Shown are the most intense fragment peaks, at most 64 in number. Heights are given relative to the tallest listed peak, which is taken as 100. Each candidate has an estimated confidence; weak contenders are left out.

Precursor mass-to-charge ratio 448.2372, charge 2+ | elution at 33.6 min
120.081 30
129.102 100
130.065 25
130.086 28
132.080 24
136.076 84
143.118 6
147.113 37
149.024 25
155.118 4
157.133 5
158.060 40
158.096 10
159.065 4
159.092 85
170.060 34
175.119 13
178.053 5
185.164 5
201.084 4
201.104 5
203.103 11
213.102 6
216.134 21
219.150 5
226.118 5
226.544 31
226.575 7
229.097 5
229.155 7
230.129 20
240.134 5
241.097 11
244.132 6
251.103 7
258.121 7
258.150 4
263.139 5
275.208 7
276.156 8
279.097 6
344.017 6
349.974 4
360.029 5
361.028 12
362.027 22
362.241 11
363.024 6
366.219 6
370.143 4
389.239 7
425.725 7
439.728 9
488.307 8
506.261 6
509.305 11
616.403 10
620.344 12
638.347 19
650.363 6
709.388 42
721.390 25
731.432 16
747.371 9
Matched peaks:
147.11	y1 +K
275.21	y2 +K
362.24	y3 +S
509.31	y4 +F
638.35	y5 +E
709.39	y6 +A
258.12	b2 +WA
129.10	y1-H2O
130.09	y1-NH3
620.34	y5-H2O
230.13	a2
439.73	parent-NH3²⁺
120.08	imm. F
159.09	imm. W
Peptide call: WAEFSKK
P(correct): 99%
Lower-ranked matches: none in contention
Elemental formula: C43H62N10O11
Calculated mass: 894.4600 Da
Precursor mass error: -0.1 ppm
Protein: ABC-type sugar transport system, periplasmic component (Ferpe_0452, H9UAP9)
Protein positions: 438-444
Protein's organism: Fervidobacterium pennivorans
Precursor neutral mass: 894.460 Da
Cleavage: one end was not made by the enzyme

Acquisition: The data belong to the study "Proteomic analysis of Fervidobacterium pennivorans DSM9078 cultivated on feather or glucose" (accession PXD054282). This sample is of Fervidobacterium pennivorans DSM 9078 origin. Enzyme used for proteolysis: trypsin. Instrument = Orbitrap Exploris 480.